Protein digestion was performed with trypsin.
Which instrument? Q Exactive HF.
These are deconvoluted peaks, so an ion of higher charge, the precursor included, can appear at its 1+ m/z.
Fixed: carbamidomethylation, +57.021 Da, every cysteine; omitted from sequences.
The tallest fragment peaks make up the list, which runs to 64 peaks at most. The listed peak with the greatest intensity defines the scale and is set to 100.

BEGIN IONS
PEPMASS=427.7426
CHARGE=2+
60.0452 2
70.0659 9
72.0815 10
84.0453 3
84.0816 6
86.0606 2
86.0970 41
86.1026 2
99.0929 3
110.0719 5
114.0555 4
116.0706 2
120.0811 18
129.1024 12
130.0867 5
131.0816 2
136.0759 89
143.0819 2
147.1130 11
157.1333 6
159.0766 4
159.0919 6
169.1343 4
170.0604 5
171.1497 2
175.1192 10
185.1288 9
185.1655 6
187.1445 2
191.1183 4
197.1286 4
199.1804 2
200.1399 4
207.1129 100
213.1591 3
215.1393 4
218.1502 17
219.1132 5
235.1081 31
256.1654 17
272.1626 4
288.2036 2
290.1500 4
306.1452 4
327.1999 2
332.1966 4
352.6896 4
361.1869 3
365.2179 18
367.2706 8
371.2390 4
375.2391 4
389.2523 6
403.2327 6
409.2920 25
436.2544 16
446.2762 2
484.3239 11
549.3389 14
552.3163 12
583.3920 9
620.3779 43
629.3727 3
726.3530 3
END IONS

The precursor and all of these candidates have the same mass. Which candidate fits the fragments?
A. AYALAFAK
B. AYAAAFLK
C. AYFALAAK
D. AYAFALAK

A (AYALAFAK). Matches among the b and y ions: 8 for A, 5 for B, 4 for C and 6 for D.

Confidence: very high
Labelled peaks:
ion	m/z
a2	207.1129
Imm-Y	136.0759
y6	620.3779
Imm-L/I	86.0970
b2	235.1081
Imm-F	120.0811
y3	365.2179
int(ALA)	256.1654
y2	218.1502
y4	436.2544
y5	549.3389
y1-H2O	129.1024
y1	147.1130
int(AL)	185.1288
int(AL-CO)	157.1333
int(ALAF)	403.2327
Imm-K-NH3	84.0816
y1-NH3	130.0867
int(AF)	219.1132
int(AFA)	290.1500
int(LAF)	332.1966
b3	306.1452
int(AF-CO)	191.1183
y2-H2O	200.1399